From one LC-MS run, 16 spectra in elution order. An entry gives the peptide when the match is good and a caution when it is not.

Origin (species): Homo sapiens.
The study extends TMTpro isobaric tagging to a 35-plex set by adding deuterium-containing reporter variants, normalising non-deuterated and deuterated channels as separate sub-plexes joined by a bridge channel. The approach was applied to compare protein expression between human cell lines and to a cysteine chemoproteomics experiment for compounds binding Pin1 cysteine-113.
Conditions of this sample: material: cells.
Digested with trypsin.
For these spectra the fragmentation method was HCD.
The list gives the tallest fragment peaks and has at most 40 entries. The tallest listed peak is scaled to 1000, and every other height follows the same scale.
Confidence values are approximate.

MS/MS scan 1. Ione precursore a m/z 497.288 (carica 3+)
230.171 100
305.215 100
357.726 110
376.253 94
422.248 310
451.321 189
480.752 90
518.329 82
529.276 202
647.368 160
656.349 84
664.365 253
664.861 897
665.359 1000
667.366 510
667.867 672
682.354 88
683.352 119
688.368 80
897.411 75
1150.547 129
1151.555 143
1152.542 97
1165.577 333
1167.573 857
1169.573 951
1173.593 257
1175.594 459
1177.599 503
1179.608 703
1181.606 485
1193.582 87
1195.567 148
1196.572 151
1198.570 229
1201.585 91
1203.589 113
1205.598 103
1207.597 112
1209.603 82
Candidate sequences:
1. [TMTpro]-AAAEEQIK[TMTpro], carrying a sodium ion in place of a proton (+21.982 Da) at an undetermined site (confidence 40%)
Neutral mass: 1488.842 Da
Matched peaks: 451.321 = y1, 422.248 = y4 2+, 376.253 = b1, 518.329 = b3, 647.368 = b4, 305.215 = whole tag

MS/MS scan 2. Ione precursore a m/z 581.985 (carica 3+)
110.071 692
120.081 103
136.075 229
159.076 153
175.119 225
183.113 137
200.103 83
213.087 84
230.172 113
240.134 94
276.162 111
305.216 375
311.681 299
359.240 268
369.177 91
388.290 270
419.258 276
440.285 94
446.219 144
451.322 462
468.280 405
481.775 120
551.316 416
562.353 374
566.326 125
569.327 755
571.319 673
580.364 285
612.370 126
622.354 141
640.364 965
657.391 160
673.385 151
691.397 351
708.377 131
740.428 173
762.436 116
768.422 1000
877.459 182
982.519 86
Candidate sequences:
1. [TMTpro]-YTAQVDAE[Dehydrated]EK[TMTpro] (confidence 65%)
2. [TMTpro]-YTAQVDAEE[Dehydrated]K[TMTpro] (confidence 25%)
Neutral mass: 1742.933 Da
Matched peaks for the first candidate: 451.322 = y1, 580.364 = y2, 691.397 = y3, 762.436 = y4, 877.459 = y5, 468.280 = b1, 569.327 = b2, 640.364 = b3, 768.422 = b4, 982.519 = b6, 562.353 = y2-H2O, 673.385 = y3-H2O, 551.316 = b2-H2O, 622.354 = b3-H2O, 440.285 = a1, 612.370 = a3, 740.428 = a4, 200.103 = internal AQ, 136.075 = Imm-Y, 305.216 = whole tag

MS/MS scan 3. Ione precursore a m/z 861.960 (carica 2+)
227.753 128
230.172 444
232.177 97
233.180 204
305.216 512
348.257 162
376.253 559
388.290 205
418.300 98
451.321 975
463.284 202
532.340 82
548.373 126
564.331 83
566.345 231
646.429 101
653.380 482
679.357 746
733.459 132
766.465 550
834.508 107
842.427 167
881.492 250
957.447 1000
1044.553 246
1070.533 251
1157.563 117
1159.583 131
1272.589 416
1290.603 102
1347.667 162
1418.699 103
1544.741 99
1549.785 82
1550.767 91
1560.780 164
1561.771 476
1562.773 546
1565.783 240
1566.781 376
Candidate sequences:
1. [TMTpro]-ASTDYDLSDK[TMTpro] (confidence 99%)
Monoisotopic mass: 1721.8969 Da
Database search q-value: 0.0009
Neutral mass: 1721.905 Da
Termini: one end was not made by the enzyme
Matched peaks: 451.321 = y1, 566.345 = y2, 653.380 = y3, 766.465 = y4, 881.492 = y5, 1044.553 = y6, 1159.583 = y7, 1347.667 = y9, 376.253 = b1, 463.284 = b2, 564.331 = b3, 679.357 = b4, 842.427 = b5, 957.447 = b6, 1070.533 = b7, 1157.563 = b8, 1272.589 = b9, 348.257 = a1, 305.216 = whole tag

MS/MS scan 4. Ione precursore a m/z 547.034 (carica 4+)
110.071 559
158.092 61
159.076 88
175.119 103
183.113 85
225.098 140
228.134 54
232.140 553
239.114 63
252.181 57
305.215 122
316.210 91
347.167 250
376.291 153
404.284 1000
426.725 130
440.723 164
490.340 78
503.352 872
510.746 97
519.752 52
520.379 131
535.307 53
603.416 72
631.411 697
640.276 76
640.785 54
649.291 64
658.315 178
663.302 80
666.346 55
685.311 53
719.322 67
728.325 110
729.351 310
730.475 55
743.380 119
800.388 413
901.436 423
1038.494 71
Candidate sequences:
1. [TMTpro]-VVQVSAGDSHTAALT[Dehydrated]DDGR (confidence 65%)
2. [TMTpro]-VVQVSAGDSHTAALTD[Dehydrated]DGR (confidence 25%)
Neutral mass: 2184.107 Da
Matched peaks for the first candidate: 175.119 = y1, 232.140 = y2, 347.167 = y3, 658.315 = y6, 729.351 = y7, 800.388 = y8, 901.436 = y9, 1038.494 = y10, 519.752 = y10 2+, 649.291 = y13 2+, 728.325 = y15 2+, 404.284 = b1, 503.352 = b2, 631.411 = b3, 730.475 = b4, 158.092 = y1-NH3, 510.746 = y10-H2O 2+, 719.322 = y15-H2O 2+, 376.291 = a1, 603.416 = a3, 159.076 = internal SA, 225.098 = internal SH, 228.134 = internal VQ, 239.114 = internal HT, 110.071 = Imm-H, 305.215 = whole tag

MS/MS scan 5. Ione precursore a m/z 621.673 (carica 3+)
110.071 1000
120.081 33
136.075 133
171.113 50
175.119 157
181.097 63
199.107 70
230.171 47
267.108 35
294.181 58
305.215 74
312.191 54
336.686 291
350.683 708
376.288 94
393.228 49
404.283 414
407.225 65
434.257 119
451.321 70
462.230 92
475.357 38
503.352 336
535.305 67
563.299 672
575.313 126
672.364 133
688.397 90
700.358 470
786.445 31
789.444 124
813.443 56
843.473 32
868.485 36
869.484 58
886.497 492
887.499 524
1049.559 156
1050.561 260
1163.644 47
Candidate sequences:
1. [TMTpro]-EEHIYPTIIGTER picked at isotope +1 (confidence 99%)
Monoisotopic mass: 1860.9906 Da
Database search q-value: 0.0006
Neutral mass: 1861.997 Da (M+1 peak)
Matched peaks: 175.119 = y1, 462.230 = y4, 575.313 = y5, 688.397 = y6, 789.444 = y7, 886.497 = y8, 1049.559 = y9, 434.257 = b1, 563.299 = b2, 700.358 = b3, 350.683 = b3 2+, 813.443 = b4, 407.225 = b4 2+, 868.485 = y8-H2O, 535.305 = a2, 672.364 = a3, 171.113 = internal IG, 181.097 = internal PT-H2O, 199.107 = internal PT, 267.108 = internal EH, 294.181 = internal PTI-H2O, 312.191 = internal PTI, 110.071 = Imm-H, 136.075 = Imm-Y, 305.215 = whole tag, 869.484 = y8-H2O iso1, 887.499 = y8 iso1, 1050.561 = y9 iso1

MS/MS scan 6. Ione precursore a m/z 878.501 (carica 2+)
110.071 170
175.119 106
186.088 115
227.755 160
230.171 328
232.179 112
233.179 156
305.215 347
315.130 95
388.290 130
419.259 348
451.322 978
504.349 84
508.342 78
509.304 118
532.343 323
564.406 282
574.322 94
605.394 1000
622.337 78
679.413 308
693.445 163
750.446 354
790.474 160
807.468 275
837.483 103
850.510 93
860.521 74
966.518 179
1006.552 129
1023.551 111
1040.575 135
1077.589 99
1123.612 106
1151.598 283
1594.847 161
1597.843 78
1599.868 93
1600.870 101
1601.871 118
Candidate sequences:
1. [TMTpro]-NLFASEGQPGK[TMTpro] (confidence 99%)
Monoisotopic mass: 1754.9812 Da
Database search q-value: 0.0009
Neutral mass: 1754.987 Da
Termini: one end was not made by the enzyme
Matched peaks: 451.322 = y1, 508.342 = y2, 605.394 = y3, 790.474 = y5, 1006.552 = y7, 1077.589 = y8, 419.259 = b1, 532.343 = b2, 679.413 = b3, 750.446 = b4, 837.483 = b5, 966.518 = b6, 1023.551 = b7, 1151.598 = b8, 504.349 = a2, 1123.612 = a8, 186.088 = internal GQ, 315.130 = internal EGQ, 305.215 = whole tag

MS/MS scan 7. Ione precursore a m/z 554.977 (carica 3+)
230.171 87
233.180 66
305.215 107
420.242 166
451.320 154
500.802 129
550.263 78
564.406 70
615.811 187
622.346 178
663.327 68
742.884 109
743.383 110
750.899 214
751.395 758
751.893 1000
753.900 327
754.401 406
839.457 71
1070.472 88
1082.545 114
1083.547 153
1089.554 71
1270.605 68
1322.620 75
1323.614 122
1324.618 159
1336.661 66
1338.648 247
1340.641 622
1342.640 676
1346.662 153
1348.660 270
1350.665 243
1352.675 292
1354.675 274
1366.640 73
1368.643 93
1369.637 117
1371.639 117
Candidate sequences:
1. [TMTpro]-DNETLAELK[TMTpro] + a sodium ion in place of a proton (+21.982 Da) (site open) (confidence 35%)
Neutral mass: 1661.909 Da
Matched peaks: 451.320 = y1, 564.406 = y2, 500.802 = y6 2+, 622.346 = y8 2+, 420.242 = b1, 663.327 = b3, 305.215 = whole tag

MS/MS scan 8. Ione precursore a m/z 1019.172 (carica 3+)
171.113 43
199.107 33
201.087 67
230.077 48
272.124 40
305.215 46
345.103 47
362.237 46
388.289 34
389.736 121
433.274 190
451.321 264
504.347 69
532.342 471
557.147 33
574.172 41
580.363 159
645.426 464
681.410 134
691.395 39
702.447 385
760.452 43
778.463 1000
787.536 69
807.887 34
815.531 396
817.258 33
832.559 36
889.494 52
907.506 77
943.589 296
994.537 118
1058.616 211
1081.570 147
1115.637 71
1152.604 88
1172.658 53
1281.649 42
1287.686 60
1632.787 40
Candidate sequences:
1. [TMTpro]-GAVLGLQDGGDNDDAAEASSEPTEK[TMTpro] picked at isotope +1 (confidence 95%)
2. [TMTpro]-GAVLGLQDGGDN[Deamidated]DDAAEASSEPTEK[TMTpro] (confidence 5%)
Monoisotopic mass: 3053.4922 Da
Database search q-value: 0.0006
Neutral mass: 3054.494 Da (M+1 peak)
Matched peaks for the first candidate: 451.321 = y1, 580.363 = y2, 681.410 = y3, 778.463 = y4, 389.736 = y4 2+, 907.506 = y5, 994.537 = y6, 1081.570 = y7, 1152.604 = y8, 1281.649 = y9, 362.237 = b1, 433.274 = b2, 532.342 = b3, 645.426 = b4, 702.447 = b5, 815.531 = b6, 943.589 = b7, 1058.616 = b8, 1115.637 = b9, 1172.658 = b10, 1287.686 = b11, 760.452 = y4-H2O, 889.494 = y5-H2O, 504.347 = a3, 787.536 = a6, 171.113 = internal AV, 199.107 = internal PT, 201.087 = internal AE, 230.077 = internal DN, 272.124 = internal AAE, 345.103 = internal DND, 305.215 = whole tag

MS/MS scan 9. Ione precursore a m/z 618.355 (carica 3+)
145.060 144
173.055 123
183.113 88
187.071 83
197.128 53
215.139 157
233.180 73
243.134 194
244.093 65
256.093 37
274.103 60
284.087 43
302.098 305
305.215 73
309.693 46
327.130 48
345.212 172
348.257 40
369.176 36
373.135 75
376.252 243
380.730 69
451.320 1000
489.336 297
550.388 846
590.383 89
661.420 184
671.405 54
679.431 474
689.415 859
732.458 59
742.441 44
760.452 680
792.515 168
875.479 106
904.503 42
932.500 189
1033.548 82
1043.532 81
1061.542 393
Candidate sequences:
1. [TMTpro]-ALEAAN[Deamidated]GELEVK[TMTpro] (confidence 99%)
Monoisotopic mass: 1852.0439 Da
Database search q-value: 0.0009
Neutral mass: 1852.043 Da
Matched peaks: 451.320 = y1, 550.388 = y2, 679.431 = y3, 792.515 = y4, 376.252 = b1, 489.336 = b2, 689.415 = b4, 760.452 = b5, 875.479 = b6, 932.500 = b7, 1061.542 = b8, 661.420 = y3-H2O, 671.405 = b4-H2O, 742.441 = b5-H2O, 1043.532 = b8-H2O, 348.257 = a1, 590.383 = a3, 732.458 = a5, 904.503 = a7, 1033.548 = a8, 145.060 = internal N[Deamidated]G-CO, 173.055 = internal N[Deamidated]G, 187.071 = internal AN[Deamidated], 215.139 = internal LE-CO, 243.134 = internal LE, 244.093 = internal AN[Deamidated]G, 284.087 = internal N[Deamidated]GE-H2O, 302.098 = internal N[Deamidated]GE, 373.135 = internal AN[Deamidated]GE, 305.215 = whole tag

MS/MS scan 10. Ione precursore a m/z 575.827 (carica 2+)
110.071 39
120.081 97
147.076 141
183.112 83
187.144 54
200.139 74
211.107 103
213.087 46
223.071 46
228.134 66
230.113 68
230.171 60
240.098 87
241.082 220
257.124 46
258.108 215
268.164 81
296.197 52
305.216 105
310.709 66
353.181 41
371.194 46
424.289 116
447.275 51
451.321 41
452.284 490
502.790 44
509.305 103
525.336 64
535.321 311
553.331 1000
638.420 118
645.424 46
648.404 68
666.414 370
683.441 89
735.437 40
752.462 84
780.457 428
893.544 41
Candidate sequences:
1. [TMTpro]-FTLNLQ[Ammonia-loss]Q (confidence 75%)
Neutral mass: 1149.639 Da
Matched peaks: 147.076 = y1, 258.108 = y2, 371.194 = y3, 452.284 = b1, 553.331 = b2, 666.414 = b3, 780.457 = b4, 893.544 = b5, 240.098 = y2-H2O, 241.082 = y2-NH3, 353.181 = y3-H2O, 535.321 = b2-H2O, 648.404 = b3-H2O, 424.289 = a1, 525.336 = a2, 638.420 = a3, 752.462 = a4, 200.139 = internal LN-CO, 228.134 = internal LN, 120.081 = Imm-F, 305.216 = whole tag

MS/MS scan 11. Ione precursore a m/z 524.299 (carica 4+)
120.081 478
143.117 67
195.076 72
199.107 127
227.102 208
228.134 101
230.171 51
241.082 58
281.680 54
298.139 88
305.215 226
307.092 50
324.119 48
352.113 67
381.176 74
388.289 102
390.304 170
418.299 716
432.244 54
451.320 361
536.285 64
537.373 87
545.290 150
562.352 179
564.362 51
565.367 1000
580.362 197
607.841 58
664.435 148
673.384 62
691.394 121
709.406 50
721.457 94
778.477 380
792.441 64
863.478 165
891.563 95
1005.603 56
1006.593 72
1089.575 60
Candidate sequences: not identified
Neutral mass: 2093.167 Da

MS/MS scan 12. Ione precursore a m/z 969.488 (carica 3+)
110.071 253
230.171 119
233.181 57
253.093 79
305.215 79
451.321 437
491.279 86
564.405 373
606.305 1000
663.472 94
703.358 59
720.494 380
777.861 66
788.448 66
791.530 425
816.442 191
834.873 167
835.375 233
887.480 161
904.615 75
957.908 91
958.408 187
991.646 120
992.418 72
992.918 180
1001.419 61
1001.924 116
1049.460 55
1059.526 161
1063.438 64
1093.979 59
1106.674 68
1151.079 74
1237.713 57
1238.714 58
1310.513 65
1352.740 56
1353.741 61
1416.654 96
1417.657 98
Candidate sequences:
1. [TMTpro]-GEDPLAGDQNDHDMDSIAGVLK[TMTpro] picked at isotope +1 (confidence 80%)
2. [TMTpro]-GEDPLAGDQN[Deamidated]DHDMDSIAGVLK[TMTpro] (confidence 10%)
Neutral mass: 2905.442 Da (M+1 peak)
Matched peaks for the first candidate: 451.321 = y1, 564.405 = y2, 663.472 = y3, 720.494 = y4, 791.530 = y5, 904.615 = y6, 991.646 = y7, 1106.674 = y8, 1237.713 = y9, 1352.740 = y10, 491.279 = b2, 606.305 = b3, 703.358 = b4, 816.442 = b5, 887.480 = b6, 1059.526 = b8, 1416.654 = b11, 834.873 = b13 2+, 957.908 = b15 2+, 1001.419 = b16 2+, 992.418 = b16-H2O 2+, 992.918 = b16-NH3 2+, 1049.460 = b17-NH3 2+, 788.448 = a5, 253.093 = internal DH, 110.071 = Imm-H, 305.215 = whole tag, 835.375 = b13 2+ iso1, 958.408 = b15 2+ iso1, 1001.924 = b16 2+ iso1, 1238.714 = y9 iso1, 1353.741 = y10 iso1, 1417.657 = b11 iso1

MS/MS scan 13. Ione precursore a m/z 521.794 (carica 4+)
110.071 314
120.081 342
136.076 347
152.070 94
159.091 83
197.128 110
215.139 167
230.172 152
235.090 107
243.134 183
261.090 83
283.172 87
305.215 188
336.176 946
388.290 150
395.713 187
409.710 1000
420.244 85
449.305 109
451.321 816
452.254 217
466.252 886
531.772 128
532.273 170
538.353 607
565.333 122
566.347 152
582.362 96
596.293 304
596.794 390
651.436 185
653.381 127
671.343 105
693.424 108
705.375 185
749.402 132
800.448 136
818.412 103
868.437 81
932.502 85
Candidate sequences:
1. [TMTpro]-NHDFLMEIQLSK[TMTpro] picked at isotope +1 (confidence 99%)
Monoisotopic mass: 2082.1429 Da
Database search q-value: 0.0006
Neutral mass: 2083.147 Da (M+1 peak)
Matched peaks: 451.321 = y1, 538.353 = y2, 651.436 = y3, 671.343 = b3, 336.176 = b3 2+, 818.412 = b4, 409.710 = b4 2+, 466.252 = b5 2+, 531.772 = b6 2+, 596.293 = b7 2+, 215.139 = internal EI-CO, 243.134 = internal EI, 261.090 = internal ME, 110.071 = Imm-H, 120.081 = Imm-F, 305.215 = whole tag, 532.273 = b6 2+ iso1, 596.794 = b7 2+ iso1

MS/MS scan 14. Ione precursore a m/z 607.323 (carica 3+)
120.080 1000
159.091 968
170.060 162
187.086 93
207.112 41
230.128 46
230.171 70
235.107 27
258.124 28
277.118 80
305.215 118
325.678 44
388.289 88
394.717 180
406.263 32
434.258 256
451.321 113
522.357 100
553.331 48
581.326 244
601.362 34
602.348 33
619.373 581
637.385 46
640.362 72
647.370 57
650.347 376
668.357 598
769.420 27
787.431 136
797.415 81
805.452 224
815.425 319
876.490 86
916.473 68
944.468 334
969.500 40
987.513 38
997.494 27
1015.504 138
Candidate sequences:
1. [TMTpro]-EFSFEAWN[Ammonia-loss]AK[TMTpro] (confidence 75%)
Neutral mass: 1818.947 Da
Matched peaks: 451.321 = y1, 522.357 = y2, 619.373 = y3, 805.452 = y4, 876.490 = y5, 434.258 = b1, 581.326 = b2, 668.357 = b3, 815.425 = b4, 944.468 = b5, 1015.504 = b6, 601.362 = y3-H2O, 602.348 = y3-NH3, 394.717 = y4-NH3 2+, 987.513 = y6-H2O, 650.347 = b3-H2O, 797.415 = b4-H2O, 997.494 = b6-H2O, 406.263 = a1, 553.331 = a2, 640.362 = a3, 787.431 = a4, 916.473 = a5, 207.112 = internal FS-CO, 230.128 = internal AW-CO, 235.107 = internal FS, 258.124 = internal AW, 277.118 = internal FE, 120.080 = Imm-F, 159.091 = Imm-W, 305.215 = whole tag

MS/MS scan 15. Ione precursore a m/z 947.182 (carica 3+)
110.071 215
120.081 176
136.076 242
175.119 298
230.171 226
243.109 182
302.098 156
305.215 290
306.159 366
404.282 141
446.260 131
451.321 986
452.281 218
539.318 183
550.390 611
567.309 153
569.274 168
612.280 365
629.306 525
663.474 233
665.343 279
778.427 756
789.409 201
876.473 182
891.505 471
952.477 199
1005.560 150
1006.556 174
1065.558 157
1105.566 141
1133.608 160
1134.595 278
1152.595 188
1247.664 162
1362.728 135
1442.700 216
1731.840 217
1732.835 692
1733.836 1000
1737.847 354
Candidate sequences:
1. [TMTpro]-SDGTLINQVEVGEDGEDLLVK[TMTpro] picked at isotope +1 (confidence 90%)
Monoisotopic mass: 2837.5155 Da
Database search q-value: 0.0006
Neutral mass: 2838.524 Da (M+1 peak)
Matched peaks: 451.321 = y1, 550.390 = y2, 663.474 = y3, 665.343 = b4, 778.427 = b5, 891.505 = b6, 1005.560 = b7, 1133.608 = b8, 302.098 = internal GED, 305.215 = whole tag, 1006.556 = b7 iso1

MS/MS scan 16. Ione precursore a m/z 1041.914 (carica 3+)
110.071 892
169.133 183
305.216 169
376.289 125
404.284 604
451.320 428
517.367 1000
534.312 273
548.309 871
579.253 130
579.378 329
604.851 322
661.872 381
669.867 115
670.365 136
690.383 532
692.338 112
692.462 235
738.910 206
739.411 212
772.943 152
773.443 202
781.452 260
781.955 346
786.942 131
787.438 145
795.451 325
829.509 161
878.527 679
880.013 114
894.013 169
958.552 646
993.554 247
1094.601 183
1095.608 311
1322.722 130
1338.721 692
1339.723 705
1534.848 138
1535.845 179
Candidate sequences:
1. [TMTpro]-VIPSQEHLNGPLPVPFTN[Deamidated]GEIQK[TMTpro] (confidence 99%)
Monoisotopic mass: 3122.7261 Da
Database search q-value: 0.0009
Neutral mass: 3122.720 Da
Matched peaks: 451.320 = y1, 579.378 = y2, 692.462 = y3, 878.527 = y5, 993.554 = y6, 1094.601 = y7, 1338.721 = y9, 669.867 = y9 2+, 1534.848 = y11, 404.284 = b1, 517.367 = b2, 829.509 = b5, 958.552 = b6, 1095.608 = b7, 548.309 = b7 2+, 604.851 = b8 2+, 661.872 = b9 2+, 690.383 = b10 2+, 738.910 = b11 2+, 795.451 = b12 2+, 786.942 = b12-NH3 2+, 376.289 = a1, 579.253 = internal PSQEH, 692.338 = internal PSQEHL, 110.071 = Imm-H, 305.216 = whole tag, 670.365 = y9 2+ iso1, 739.411 = b11 2+ iso1, 787.438 = b12-NH3 2+ iso1, 1339.723 = y9 iso1, 1535.845 = y11 iso1